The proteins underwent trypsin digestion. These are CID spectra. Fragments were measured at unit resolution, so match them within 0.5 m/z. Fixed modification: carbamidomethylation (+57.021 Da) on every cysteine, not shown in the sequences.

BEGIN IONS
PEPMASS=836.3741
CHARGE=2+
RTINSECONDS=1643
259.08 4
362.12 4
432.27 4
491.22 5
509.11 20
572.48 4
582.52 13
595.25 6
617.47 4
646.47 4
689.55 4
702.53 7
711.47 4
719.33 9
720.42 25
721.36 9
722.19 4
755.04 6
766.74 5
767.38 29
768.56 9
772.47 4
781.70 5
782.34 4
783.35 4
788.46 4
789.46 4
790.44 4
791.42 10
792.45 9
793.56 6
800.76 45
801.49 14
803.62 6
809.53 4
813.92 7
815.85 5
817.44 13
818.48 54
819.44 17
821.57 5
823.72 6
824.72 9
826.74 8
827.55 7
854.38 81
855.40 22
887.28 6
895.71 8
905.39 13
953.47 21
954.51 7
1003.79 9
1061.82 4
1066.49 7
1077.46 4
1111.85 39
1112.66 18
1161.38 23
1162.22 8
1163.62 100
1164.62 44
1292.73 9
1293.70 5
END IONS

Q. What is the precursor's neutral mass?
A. Mass (neutral) 1670.734 Da, computed as (m/z − 1.00728) × 2.

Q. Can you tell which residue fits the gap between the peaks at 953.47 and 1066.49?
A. The spacing comes out at 113.02. That corresponds to leucine or isoleucine (L/I), residue mass 113.08.

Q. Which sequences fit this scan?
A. YSEEPLVSGDYNGNK
Confidence: confident

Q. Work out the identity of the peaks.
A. 1163.62 y11+, 854.38 y8+, 818.48 b7+, 1164.62 y11+ 13C, 767.38 y7+, 855.40 y8+ 13C, 953.47 y9+, 509.11 b4+, 819.44 b7+ 13C, 582.52 y11++, 905.39 b8+, 719.33 b6+, 768.56 y7+ 13C, 1292.73 y12+, 954.51 y9+ 13C, 1066.49 y10+, 595.25 y5+, 755.04 y14++, 1293.70 y12+ 13C, 491.22 b4-H2O+, 362.12 b3-H2O+, 711.47 y13++, 432.27 y4+, 1077.46 b10+

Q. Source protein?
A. Glyceraldehyde-3-phosphate dehydrogenase 1 (gapA, P09124), residues 275 to 289.